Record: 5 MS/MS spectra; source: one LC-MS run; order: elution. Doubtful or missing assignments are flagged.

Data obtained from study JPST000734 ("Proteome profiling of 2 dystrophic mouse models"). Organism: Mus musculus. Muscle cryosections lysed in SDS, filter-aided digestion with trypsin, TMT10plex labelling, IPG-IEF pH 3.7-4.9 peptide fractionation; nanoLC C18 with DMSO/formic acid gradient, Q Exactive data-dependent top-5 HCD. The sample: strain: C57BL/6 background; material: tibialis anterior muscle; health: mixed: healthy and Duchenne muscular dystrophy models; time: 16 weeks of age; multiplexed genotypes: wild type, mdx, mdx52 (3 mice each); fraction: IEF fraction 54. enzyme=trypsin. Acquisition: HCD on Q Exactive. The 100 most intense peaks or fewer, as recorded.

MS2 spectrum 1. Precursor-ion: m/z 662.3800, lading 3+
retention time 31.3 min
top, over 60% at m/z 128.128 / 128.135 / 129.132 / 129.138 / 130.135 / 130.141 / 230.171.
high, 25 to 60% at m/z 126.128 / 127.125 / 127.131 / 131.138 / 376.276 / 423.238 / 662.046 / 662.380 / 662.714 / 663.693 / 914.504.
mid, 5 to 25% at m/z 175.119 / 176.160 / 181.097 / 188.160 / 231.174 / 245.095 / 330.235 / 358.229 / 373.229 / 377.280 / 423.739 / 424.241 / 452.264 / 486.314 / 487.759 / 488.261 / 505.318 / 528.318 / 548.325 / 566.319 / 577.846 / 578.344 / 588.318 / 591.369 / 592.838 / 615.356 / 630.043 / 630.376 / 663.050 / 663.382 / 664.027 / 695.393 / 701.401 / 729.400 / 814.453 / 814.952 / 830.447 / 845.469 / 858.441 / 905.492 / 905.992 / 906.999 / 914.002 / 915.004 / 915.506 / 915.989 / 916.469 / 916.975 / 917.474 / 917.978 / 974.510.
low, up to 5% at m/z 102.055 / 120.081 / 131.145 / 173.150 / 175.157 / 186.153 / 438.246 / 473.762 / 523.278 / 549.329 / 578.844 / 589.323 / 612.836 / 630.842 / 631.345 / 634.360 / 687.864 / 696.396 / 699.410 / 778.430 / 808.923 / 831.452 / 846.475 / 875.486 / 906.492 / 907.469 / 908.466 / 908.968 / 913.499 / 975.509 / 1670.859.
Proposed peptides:
* (+229.16)-QTELEYK(+229.16)EEK(+229.16) as its M+1 isotope, 0.99
Peak labels:
y1 376.276
y2 505.318
y3 634.360
y5^2+ 577.846
b1 358.229
b3 588.318
b4 701.401
b5 830.447
a1 330.235
precursor^3+ 662.046
immonium E 102.055
tag ion 230.171
reporter ion 126.128
reporter ion 127.125
reporter ion 127.131
reporter ion 128.128
reporter ion 128.135
reporter ion 129.132
reporter ion 129.138
reporter ion 130.135
reporter ion 130.141
reporter ion 131.138
reporter ion 131.145
tag ion isotope 231.174
y1 isotope 377.280
y5^2+ isotope 578.344
y5^2+ 2nd isotope 578.844
b3 isotope 589.323
precursor^3+ isotope 662.380
precursor^3+ 2nd isotope 662.714
precursor^3+ 3rd isotope 663.050
b5 isotope 831.452

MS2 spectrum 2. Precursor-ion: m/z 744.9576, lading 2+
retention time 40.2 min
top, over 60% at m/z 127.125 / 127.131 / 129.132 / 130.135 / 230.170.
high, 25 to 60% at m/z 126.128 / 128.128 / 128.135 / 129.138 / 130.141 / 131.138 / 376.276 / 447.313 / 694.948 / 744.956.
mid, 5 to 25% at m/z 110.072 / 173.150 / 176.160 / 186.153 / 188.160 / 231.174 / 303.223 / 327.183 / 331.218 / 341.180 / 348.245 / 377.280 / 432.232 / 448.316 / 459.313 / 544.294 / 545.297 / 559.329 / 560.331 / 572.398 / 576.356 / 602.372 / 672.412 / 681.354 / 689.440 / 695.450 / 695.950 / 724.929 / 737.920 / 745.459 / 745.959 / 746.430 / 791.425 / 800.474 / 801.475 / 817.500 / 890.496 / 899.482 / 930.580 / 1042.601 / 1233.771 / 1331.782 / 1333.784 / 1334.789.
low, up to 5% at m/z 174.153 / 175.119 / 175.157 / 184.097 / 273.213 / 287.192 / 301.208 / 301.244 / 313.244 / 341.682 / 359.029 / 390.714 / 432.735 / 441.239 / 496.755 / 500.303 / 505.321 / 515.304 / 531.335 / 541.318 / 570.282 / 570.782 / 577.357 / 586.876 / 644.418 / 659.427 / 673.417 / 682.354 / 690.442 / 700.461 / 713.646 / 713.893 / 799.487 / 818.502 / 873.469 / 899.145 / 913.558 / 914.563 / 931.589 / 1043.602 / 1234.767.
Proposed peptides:
* (+229.16)-TK(+100.02)IQLEAK(+229.16), 0.90
Peak labels:
y1 376.276
y2 447.313
y3 576.356
y4 689.440
y5 817.500
y6 930.580
b1 331.218
b2 559.329
b3 672.412
b4 800.474
b5 913.558
b6 1042.601
y5-H2O 799.487
b2-H2O 541.318
a1 303.223
a2 531.335
a3 644.418
precursor^2+ 744.956
tag ion 230.170
reporter ion 126.128
reporter ion 127.125
reporter ion 127.131
reporter ion 128.128
reporter ion 128.135
reporter ion 129.132
reporter ion 129.138
reporter ion 130.135
reporter ion 130.141
reporter ion 131.138
tag ion isotope 231.174
y1 isotope 377.280
y2 isotope 448.316
b2 isotope 560.331
y3 isotope 577.357
b3 isotope 673.417
y4 isotope 690.442
precursor^2+ isotope 745.459
precursor^2+ 2nd isotope 745.959
b4 isotope 801.475
y5 isotope 818.502
b5 isotope 914.563
y6 isotope 931.589
b6 isotope 1043.602

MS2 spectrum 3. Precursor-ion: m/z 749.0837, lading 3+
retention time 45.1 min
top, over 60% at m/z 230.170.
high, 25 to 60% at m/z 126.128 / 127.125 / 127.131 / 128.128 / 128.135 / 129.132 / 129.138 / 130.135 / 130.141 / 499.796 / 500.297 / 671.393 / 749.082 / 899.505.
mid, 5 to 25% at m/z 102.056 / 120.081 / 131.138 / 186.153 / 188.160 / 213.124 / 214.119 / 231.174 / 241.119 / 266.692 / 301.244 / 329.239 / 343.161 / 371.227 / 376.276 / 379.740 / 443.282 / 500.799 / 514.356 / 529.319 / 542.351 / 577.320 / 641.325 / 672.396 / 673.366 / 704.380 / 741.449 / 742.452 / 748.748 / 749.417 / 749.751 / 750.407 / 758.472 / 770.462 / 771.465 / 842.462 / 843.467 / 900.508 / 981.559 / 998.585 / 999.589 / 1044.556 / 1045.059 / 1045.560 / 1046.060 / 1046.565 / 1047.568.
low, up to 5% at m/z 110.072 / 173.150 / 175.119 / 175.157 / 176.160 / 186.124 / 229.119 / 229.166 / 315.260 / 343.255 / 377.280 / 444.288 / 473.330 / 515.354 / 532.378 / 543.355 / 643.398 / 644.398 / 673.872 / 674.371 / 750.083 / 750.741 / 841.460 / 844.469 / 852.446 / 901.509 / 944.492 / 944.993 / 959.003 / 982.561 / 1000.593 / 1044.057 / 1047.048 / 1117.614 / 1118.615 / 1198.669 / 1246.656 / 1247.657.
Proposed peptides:
* (+229.16)-IAEQVEIFHQEK(+100.02)SK(+229.16) as its M+1 isotope, 0.40
Peak labels:
y1 376.276
y8^2+ 673.366
b1 343.255
b4 671.393
b5 770.462
b6 899.505
b10-NH3^2+ 704.380
a1 315.260
a4 643.398
precursor^3+ 748.748
immonium E 102.056
immonium H 110.072
immonium F 120.081
tag ion 230.170
reporter ion 126.128
reporter ion 127.125
reporter ion 127.131
reporter ion 128.128
reporter ion 128.135
reporter ion 129.132
reporter ion 129.138
reporter ion 130.135
reporter ion 130.141
reporter ion 131.138
tag ion isotope 231.174
y1 isotope 377.280
a4 isotope 644.398
b4 isotope 672.396
y8^2+ isotope 673.872
y8^2+ 2nd isotope 674.371
precursor^3+ isotope 749.082
precursor^3+ 2nd isotope 749.417
precursor^3+ 3rd isotope 749.751
b5 isotope 771.465
b6 isotope 900.508
b6 2nd isotope 901.509

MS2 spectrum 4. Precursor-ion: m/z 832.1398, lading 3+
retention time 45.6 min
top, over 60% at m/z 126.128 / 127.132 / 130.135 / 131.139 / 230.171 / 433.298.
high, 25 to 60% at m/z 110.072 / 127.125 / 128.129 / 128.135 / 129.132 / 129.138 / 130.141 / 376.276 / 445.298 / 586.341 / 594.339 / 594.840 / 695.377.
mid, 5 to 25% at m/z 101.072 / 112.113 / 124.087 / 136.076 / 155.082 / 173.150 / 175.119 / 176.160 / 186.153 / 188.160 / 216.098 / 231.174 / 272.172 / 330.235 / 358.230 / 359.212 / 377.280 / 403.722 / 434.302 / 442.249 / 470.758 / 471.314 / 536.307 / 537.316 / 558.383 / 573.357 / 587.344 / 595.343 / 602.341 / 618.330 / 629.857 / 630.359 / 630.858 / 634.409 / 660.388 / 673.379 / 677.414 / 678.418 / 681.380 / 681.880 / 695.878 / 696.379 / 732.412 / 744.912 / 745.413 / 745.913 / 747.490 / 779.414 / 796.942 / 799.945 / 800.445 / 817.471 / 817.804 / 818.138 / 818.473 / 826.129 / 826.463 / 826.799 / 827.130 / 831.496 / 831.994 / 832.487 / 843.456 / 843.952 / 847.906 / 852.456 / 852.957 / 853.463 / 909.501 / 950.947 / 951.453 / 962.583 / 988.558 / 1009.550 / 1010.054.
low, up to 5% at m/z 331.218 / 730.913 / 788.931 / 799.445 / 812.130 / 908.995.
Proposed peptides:
* (+229.16)-QLDEK(+229.16)DAMVSQ(+0.98)LSRGK(+229.16) as its M+1 isotope, 0.80
* (+229.16)-QLDEK(+229.16)DAMVSQLSRGK(+229.16) as its M+2 isotope, 0.10
Peak labels (best match):
y1 376.276
y2 433.298
b1 358.230
b2 471.314
b3 586.341
b6^2+ 594.339
b7^2+ 629.857
b8^2+ 695.377
b9^2+ 744.912
b11^2+ 852.957
y7-NH3 988.558
b11-H2O^2+ 843.952
a1 330.235
precursor-NH3^3+ 826.129
immonium Q 101.072
tag ion 230.171
reporter ion 126.128
reporter ion 127.125
reporter ion 127.132
reporter ion 128.129
reporter ion 128.135
reporter ion 129.132
reporter ion 129.138
reporter ion 130.135
reporter ion 130.141
reporter ion 131.139
tag ion isotope 231.174
y1 isotope 377.280
y2 isotope 434.302
b3 isotope 587.344
b6^2+ isotope 594.840
b6^2+ 2nd isotope 595.343
b7^2+ isotope 630.359
b7^2+ 2nd isotope 630.858
b8^2+ isotope 695.878
b8^2+ 2nd isotope 696.379
b9^2+ isotope 745.413
b9^2+ 2nd isotope 745.913
precursor-NH3^3+ isotope 826.463
precursor-NH3^3+ 2nd isotope 826.799
precursor-NH3^3+ 3rd isotope 827.130
b11^2+ isotope 853.463

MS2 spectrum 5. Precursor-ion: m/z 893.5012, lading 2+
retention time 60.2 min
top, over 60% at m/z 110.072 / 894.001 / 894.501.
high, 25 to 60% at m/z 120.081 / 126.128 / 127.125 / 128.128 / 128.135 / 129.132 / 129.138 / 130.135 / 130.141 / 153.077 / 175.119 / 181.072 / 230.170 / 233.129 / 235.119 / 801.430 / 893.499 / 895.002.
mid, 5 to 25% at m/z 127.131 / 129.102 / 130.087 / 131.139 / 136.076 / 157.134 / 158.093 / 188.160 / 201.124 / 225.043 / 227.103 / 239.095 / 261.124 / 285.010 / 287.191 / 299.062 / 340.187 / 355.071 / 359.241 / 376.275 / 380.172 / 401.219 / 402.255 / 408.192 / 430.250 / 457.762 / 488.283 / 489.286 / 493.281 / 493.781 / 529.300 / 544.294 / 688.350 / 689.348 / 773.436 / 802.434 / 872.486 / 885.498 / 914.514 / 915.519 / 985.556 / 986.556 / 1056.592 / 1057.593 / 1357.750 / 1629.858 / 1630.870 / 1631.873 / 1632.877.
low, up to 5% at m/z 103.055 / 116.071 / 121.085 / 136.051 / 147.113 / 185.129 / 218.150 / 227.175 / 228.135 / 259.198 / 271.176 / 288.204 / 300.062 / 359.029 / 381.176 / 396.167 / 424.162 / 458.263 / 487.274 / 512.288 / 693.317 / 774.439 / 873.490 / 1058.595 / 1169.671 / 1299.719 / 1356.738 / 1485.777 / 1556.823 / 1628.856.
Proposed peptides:
* (+229.16)-GE(+14.02)GGSGLLAAIEEAIR, 0.90
Peak labels:
y1 175.119
y2 288.204
y3 359.241
y4 488.283
y8 872.486
y9^2+ 493.281
y13 1299.719
y14 1356.738
b1 287.191
b2 430.250
b3 487.274
b4 544.294
b6 688.350
b7 801.430
b8 914.514
b9 985.556
b10 1056.592
b11 1169.671
y1-NH3 158.093
y2-NH3 271.176
a1 259.198
a2 402.255
a7 773.436
precursor^2+ 893.499
tag ion 230.170
reporter ion 126.128
reporter ion 127.125
reporter ion 127.131
reporter ion 128.128
reporter ion 128.135
reporter ion 129.132
reporter ion 129.138
reporter ion 130.135
reporter ion 130.141
reporter ion 131.139
y4 isotope 489.286
y9^2+ isotope 493.781
b6 isotope 689.348
a7 isotope 774.439
b7 isotope 802.434
y8 isotope 873.490
precursor^2+ isotope 894.001
precursor^2+ 2nd isotope 894.501
precursor^2+ 3rd isotope 895.002
b8 isotope 915.519
b9 isotope 986.556
b10 isotope 1057.593
b10 2nd isotope 1058.595
y14 isotope 1357.750